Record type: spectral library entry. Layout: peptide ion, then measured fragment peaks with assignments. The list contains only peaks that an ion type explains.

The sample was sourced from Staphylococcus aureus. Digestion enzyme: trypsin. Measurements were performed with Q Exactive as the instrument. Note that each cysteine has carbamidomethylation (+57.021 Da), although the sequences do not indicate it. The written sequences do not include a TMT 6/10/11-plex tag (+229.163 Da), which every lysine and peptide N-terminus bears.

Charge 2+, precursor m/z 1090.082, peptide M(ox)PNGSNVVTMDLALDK
230.170	100	intact tag
376.276	56	y1
377.206	16	b1
491.303	11	y2
604.387	11	y3
675.424	9	y4
759.407	6	y12-NH3++
782.397	7	b6-CH4SO
788.508	16	y5
881.463	8	b7-CH4SO
980.534	6	b8-CH4SO
1058.087	11	precursor-CH4SO++
1135.621	9	y8
1234.693	6	y9
1327.654	8	b11-CH4SO
Confidence in the match: very high

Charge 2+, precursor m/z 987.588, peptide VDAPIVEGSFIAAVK
120.081	8	imm F
230.170	62	intact tag
301.244	16	a1
329.238	20	b1
376.276	46	y1
444.266	100	b2
475.344	21	y2
487.308	10	a3
515.303	45	b3
546.381	25	y3
612.355	14	b4
617.418	26	y4
697.444	10	a5
725.439	26	b5
730.502	9	y5
824.507	21	b6
877.570	6	y6
953.551	15	b7
979.083	6	precursor-NH3++
1010.572	6	b8
1021.625	13	y8
1079.593	7	b9-H2O
1097.603	8	b9
1150.666	11	y9
1226.662	5	b10-H2O
1244.676	6	b10
1249.739	6	y10
1357.757	7	b11
1428.790	5	b12
1459.872	9	y12
Confidence in the match: very high

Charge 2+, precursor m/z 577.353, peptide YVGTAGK
230.170	100	intact tag
365.239	29	a1
376.276	14	y1
393.233	65	b1
433.297	26	y2
464.307	12	a2
492.302	27	b2
504.335	21	y3
549.323	13	b3
605.383	13	y4
622.376	6	a4
632.362	2	b4-H2O
644.393	3	y5-H2O
650.371	17	b4
662.404	57	y5
693.414	4	a5
703.397	3	b5-H2O
721.408	13	b5
743.461	2	y6-H2O
761.472	50	y6
778.430	6	b6
Confidence in the match: very high